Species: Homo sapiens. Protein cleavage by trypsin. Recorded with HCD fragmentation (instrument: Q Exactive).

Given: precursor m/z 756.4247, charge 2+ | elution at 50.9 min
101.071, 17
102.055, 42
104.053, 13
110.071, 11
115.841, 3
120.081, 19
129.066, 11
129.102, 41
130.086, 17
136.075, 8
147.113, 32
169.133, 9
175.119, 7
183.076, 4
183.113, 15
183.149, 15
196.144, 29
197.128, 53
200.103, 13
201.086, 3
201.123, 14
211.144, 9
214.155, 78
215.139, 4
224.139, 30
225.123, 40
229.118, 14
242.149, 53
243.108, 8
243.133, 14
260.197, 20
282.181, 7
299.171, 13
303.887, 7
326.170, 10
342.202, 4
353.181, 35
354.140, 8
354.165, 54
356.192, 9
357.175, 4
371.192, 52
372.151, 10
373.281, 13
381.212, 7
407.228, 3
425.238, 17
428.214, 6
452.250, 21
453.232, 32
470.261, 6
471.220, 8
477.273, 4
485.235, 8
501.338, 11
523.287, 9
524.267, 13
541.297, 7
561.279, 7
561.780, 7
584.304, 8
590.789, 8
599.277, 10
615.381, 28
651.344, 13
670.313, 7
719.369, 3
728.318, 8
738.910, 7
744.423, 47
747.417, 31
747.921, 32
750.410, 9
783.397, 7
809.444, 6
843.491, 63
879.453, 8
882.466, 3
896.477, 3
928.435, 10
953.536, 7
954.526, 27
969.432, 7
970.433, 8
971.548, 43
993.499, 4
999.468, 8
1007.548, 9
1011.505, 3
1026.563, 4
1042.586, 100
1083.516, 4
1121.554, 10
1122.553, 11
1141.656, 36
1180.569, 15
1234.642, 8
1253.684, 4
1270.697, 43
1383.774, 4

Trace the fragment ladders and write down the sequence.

Converting the precursor at m/z 756.4247 (2+) to neutral mass gives 1510.835 Da.

y series, C-terminal residue first, counted from water plus a proton (19.018):
y1 147.113: +128.095 = K
y2 260.197: +113.084 = L/I
y3 373.281: +113.084 = L/I
y4 501.338: +128.057 = Q
y5 615.381: +114.043 = N
y6 744.423: +129.042 = E
y7 843.491: +99.068 = V
y8 971.548: +128.057 = Q
y9 1042.586: +71.038 = A
y10 1141.656: +99.070 = V
y11 1270.697: +129.041 = E
y12 1383.774: +113.077 = L/I
Interval from the last y ion to the full peptide (MH+): 128.07 = Q

Reading the b ions from the N-terminus, with a proton (1.007) as the start:
b2 242.149: +241.142 = a gap (could be L/I + Q, in either order)
b3 371.192: +129.043 = E
b4 470.261: +99.069 = V
b5 541.297: +71.036 = A
b 1011.505: +470.208 = an unassigned stretch

So the match is QLEVAQVENQLLK, and its mass works out to 1510.836 Da. The ladders do not distinguish L from I.

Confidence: 99%
Peak annotations:
- a1, 101.07
- E immonium, 102.06
- y1-H2O, 129.10
- y1-NH3, 130.09
- y1, 147.11
- int(AQ), 200.10
- int(EV-CO), 201.12
- a2, 214.16
- int(LE-CO), 215.14
- b2-H2O, 224.14
- b2-NH3, 225.12
- int(EV), 229.12
- b2, 242.15
- int(NQ), 243.11
- int(LE), 243.13
- y2, 260.20
- int(VAQ), 299.17
- int(LEV), 342.20
- b3-H2O, 353.18
- int(ENQ-H2O), 354.14
- b3-NH3, 354.17
- int(NQL), 356.19
- int(QVE), 357.18
- b3, 371.19
- int(ENQ), 372.15
- y3, 373.28
- int(EVAQ), 428.21
- b4-H2O, 452.25
- b4-NH3, 453.23
- b4, 470.26
- int(QVEN), 471.22
- y8-H2O^2, 477.27
- int(ENQL), 485.24
- y4, 501.34
- b5-H2O, 523.29
- b5-NH3, 524.27
- b5, 541.30
- y5, 615.38
- b6-H2O, 651.34
- y6, 744.42
- p-H2O^2, 747.42
- p-H2O^2 isotope, 747.92
- b7-H2O, 750.41
- y7, 843.49
- b8-H2O, 879.45
- y8-H2O, 953.54
- y8-NH3, 954.53
- y8, 971.55
- b9-H2O, 993.50
- b9, 1011.51
- y9, 1042.59
- b10-H2O, 1121.55
- b10-H2O isotope, 1122.55
- y10, 1141.66
- b11-H2O, 1234.64
- y11, 1270.70
- y12, 1383.77